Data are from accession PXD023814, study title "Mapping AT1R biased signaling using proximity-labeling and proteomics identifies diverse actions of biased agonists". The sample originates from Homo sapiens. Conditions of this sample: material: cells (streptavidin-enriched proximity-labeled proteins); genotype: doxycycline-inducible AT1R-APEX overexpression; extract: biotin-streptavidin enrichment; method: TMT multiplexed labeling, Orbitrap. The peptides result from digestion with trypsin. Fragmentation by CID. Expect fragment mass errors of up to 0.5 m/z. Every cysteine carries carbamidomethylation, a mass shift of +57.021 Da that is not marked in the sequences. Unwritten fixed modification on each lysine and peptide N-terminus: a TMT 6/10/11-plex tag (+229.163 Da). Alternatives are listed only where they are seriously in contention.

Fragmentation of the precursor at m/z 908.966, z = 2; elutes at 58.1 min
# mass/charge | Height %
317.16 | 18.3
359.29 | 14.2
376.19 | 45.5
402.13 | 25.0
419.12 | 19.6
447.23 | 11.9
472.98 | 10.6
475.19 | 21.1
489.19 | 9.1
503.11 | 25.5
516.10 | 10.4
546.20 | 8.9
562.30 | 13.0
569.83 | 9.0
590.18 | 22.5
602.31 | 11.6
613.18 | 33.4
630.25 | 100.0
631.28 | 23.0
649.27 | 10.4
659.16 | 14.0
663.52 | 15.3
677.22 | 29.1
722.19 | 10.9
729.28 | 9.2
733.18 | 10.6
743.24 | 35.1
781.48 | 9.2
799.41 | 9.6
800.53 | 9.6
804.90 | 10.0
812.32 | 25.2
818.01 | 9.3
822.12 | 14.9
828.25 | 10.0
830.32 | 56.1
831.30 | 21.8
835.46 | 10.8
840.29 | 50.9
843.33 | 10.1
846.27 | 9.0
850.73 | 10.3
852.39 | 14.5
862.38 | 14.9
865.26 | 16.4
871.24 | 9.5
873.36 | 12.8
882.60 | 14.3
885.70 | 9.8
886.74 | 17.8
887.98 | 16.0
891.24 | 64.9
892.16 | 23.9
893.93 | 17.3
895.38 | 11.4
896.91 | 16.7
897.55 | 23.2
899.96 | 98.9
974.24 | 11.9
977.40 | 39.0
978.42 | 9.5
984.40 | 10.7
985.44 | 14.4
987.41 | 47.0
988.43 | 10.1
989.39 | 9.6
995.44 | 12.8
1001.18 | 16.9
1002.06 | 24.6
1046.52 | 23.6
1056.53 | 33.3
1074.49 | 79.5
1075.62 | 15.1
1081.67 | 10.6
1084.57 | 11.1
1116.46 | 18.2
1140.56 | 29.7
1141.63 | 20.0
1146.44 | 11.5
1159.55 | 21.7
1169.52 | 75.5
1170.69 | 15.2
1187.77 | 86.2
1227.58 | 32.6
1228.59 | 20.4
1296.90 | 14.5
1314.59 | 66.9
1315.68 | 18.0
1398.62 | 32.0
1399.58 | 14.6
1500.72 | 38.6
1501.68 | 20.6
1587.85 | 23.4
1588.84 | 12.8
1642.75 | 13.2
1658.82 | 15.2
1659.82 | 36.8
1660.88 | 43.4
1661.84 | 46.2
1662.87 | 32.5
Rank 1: SWSSYFSLPNPFR
Conf.: very strong
Lower-ranked matches: nothing close
Chemical formula: C84[13C]4H122N19[15N]O22 | Calculated mass: 1815.9147 Da | Share of listed intensity explained: 57% | Bonds covered: 10 of 12 | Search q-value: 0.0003 | Protein: Insulin receptor substrate 4 (IRS4, O14654) | Position in protein: 804-816 | Taxon: Homo sapiens | Order taken from the database: P9-N10, P11-F12
Annotation: b1 (317.16), y3-NH3 (402.13), y3 (419.12), a2 (475.19), y8 2+ (489.19), b2 (503.11), y4-NH3 (516.10), a3 (562.30), b3 (590.18), y5 (630.25), y5 isotope (631.28), a4 (649.27), b4-H2O (659.16), b4 (677.22), y6 (743.24), a5 or y7-H2O (812.32), y7 (830.32), y7 isotope (831.30), b5 (840.29), p-H2O 2+ (899.96), y8 (977.40), y8 isotope (978.42), b6 (987.41), b6 isotope (988.43), b7-H2O (1056.53), b7 (1074.49), b7 isotope (1075.62), y9 (1140.56), y9 isotope (1141.63), b8-H2O (1169.52), b8-H2O isotope (1170.69), b8 (1187.77), y10 (1227.58), y10 isotope (1228.59), y11 (1314.59), y11 isotope (1315.68), b10 (1398.62), b10 isotope (1399.58), y12 (1500.72), y12 isotope (1501.68), b12 (1642.75)